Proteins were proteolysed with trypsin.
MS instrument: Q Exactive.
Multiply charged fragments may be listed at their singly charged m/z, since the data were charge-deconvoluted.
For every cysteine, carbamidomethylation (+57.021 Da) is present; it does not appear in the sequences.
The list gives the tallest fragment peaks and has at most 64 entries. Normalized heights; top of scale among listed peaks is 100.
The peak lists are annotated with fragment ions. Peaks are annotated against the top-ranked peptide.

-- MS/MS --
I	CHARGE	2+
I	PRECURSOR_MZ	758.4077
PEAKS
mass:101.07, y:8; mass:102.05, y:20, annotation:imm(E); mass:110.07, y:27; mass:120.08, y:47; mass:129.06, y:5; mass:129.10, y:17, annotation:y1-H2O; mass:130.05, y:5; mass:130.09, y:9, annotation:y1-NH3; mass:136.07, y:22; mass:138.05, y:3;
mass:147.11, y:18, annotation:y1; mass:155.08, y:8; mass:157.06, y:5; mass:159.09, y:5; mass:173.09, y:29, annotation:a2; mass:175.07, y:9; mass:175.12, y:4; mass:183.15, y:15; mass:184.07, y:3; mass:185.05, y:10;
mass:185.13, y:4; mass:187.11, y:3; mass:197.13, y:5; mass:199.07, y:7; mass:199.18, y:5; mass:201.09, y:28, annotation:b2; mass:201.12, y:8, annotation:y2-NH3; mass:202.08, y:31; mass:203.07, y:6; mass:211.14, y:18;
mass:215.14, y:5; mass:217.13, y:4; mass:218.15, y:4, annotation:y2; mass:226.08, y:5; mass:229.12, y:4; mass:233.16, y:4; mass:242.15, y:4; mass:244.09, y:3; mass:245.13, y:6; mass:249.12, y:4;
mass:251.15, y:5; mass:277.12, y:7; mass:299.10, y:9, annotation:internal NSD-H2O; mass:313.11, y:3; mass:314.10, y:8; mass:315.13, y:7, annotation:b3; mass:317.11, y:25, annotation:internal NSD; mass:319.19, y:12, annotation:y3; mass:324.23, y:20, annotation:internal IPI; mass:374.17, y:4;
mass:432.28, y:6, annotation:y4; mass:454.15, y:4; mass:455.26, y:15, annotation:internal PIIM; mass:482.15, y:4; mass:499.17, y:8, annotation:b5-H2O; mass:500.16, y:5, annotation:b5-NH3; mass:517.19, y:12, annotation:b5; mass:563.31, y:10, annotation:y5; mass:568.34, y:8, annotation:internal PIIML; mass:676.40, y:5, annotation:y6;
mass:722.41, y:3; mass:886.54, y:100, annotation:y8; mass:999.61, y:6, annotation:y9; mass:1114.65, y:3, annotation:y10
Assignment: AENSDIPIIMLTAK
Reliability: confident, 99%
Not ruled out: n/a
Theoretical neutral mass: 1514.8014 Da | Mass error: -0.4 ppm | Share of listed intensity explained: 53% | Bond coverage: 11 of 13 | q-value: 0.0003 | Measured neutral mass: 1514.801 Da